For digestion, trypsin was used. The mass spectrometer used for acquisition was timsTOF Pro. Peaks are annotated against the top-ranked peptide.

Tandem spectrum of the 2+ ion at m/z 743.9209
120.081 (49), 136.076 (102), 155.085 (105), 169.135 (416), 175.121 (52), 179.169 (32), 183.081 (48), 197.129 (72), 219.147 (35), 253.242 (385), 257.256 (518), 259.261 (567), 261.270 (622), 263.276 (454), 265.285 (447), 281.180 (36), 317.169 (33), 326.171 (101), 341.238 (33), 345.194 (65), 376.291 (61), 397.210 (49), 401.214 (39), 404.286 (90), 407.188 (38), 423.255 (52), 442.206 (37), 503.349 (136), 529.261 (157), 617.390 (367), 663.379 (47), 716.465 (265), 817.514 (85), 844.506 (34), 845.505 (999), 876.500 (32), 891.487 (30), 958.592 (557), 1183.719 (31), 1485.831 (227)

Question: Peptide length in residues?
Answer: 11 residues in total.

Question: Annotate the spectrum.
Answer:
529.261 → y_5
404.286 → b_1 +[+304.2071]-V
503.349 → b_2 +V
617.390 → b_3 +N
716.465 → b_4 +V
845.505 → b_5 +E
958.592 → b_6 +L
376.291 → a_1
817.514 → a_5
326.171 → internal-PVE
397.210 → internal-PVEA

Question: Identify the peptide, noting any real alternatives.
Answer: [+304.2071]-VVNVELPVEAN
How sure: 0.99

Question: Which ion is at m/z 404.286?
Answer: m/z 404.286 corresponds to b_1, i.e. the first residue (V), charge 1+.